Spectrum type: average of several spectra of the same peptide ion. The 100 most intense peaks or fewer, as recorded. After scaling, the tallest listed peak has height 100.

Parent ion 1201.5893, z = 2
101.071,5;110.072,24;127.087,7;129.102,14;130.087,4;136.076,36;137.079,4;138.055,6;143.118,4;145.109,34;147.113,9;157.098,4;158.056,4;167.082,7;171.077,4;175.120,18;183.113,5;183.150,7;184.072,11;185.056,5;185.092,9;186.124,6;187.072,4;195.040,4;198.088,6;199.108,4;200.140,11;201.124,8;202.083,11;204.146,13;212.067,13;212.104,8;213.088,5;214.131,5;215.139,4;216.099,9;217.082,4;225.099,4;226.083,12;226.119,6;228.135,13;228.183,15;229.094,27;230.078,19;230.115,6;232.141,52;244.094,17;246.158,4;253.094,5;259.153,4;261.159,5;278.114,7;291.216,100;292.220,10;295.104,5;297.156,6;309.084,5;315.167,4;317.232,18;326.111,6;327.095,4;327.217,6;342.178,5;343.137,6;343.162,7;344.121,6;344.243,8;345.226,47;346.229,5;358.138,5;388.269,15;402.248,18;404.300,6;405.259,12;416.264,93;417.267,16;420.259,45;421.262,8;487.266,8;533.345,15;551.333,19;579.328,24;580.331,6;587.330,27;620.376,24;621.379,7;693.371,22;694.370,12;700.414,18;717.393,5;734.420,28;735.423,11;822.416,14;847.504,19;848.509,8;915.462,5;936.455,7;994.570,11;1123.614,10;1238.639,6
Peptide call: (itraq4)-SIAYNENNNDEFLNSIEK(itraq4)
Confidence: secure
Calculated monoisotopic mass: 2401.1641 Da
Intensity explained: 73%
Bond coverage: 16 of 17
Stretches of unproven order: none
Annotation: 136.076 is Y immonium, 137.079 is Y immonium M+1, 145.109 is whole tag, 183.113 is int(SI-H2O), 184.072 is int(NS-H2O), 200.140 is int(LN-CO), 201.124 is int(SI), 202.083 is int(NS), 204.146 is a1, 216.099 is int(NE-CO), 226.083 is int(NE-H2O), 228.135 is int(LN), 229.094 is int(NN), 230.078 is int(ND), 232.141 is b1, 244.094 is int(NE), 261.159 is int(FL), 278.114 is int(YN), 291.216 is y1, 292.220 is y1 M+1, 297.156 is int(LNS-H2O), 315.167 is int(LNS), 317.232 is a2, 327.217 is b2-H2O, 343.137 is int(NNN), 344.121 is int(NND), 345.226 is b2, 346.229 is b2 M+1, 358.138 is int(NEN), 388.269 is a3, 402.248 is y2-H2O, 416.264 is b3, 417.267 is b3 M+1, 420.259 is y2, 421.262 is y2 M+1, 533.345 is y3, 551.333 is a4, 579.328 is b4, 580.331 is b4 M+1, 620.376 is y4, 621.379 is y4 M+1, 693.371 is b5, 694.370 is b5 M+1, 717.393 is y5-NH3, 734.420 is y5, 735.423 is y5 M+1, 822.416 is b6, 847.504 is y6, 848.509 is y6 M+1, 936.455 is b7, 994.570 is y7, 1123.614 is y8, 1238.639 is y9

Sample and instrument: The origin of the sample is Plasmodium falciparum. Peptides were fragmented with HCD.